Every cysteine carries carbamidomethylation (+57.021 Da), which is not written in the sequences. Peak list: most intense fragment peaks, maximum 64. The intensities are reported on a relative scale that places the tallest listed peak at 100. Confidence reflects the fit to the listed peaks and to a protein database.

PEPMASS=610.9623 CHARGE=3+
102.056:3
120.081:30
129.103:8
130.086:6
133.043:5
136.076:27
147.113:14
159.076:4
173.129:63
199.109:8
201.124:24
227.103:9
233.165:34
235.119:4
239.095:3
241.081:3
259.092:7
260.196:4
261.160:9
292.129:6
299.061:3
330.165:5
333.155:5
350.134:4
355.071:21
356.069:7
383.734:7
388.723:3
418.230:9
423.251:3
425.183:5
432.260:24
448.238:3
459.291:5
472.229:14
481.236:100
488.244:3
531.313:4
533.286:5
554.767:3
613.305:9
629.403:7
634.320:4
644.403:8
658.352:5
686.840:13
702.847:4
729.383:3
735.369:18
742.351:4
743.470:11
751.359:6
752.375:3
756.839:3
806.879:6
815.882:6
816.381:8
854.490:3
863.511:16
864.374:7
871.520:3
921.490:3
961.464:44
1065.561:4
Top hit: SLEEFCSDPHAVAGALK
Match confidence: 99%
Mods: only the fixed ones; Elemental formula: C79H123N21O27S; Calculated mass: 1829.8618 Da; Backbone bonds with an ion: 11 of 16; Measured neutral mass: 1829.865 Da
Ion assignments: 147.113 [y1], 260.196 [y2], 459.291 [y5], 629.403 [y7], 383.734 [y8 2+], 863.511 [y9], 432.260 [y9 2+], 1065.561 [y11], 533.286 [y11 2+], 613.305 [y12 2+], 686.840 [y13 2+], 751.359 [y14 2+], 815.882 [y15 2+], 201.124 [b2], 330.165 [b3], 129.103 [y1-H2O], 130.086 [y1-NH3], 742.351 [y14-H2O 2+], 806.879 [y15-H2O 2+], 173.129 [a2], 102.056 [immonium E], 120.081 [immonium F], 133.043 [immonium C(cam)], 816.381 [y15 2+ 13C]
Looks chimeric with: LFPETWTAEK, charge 2, m/z 611.31; its peaks: 261.160 [b2], 448.238 [y4], 634.320 [y5], 735.369 [y6], 961.464 [y8]

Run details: organism=Homo sapiens. Tandem mass spectra were obtained by HCD.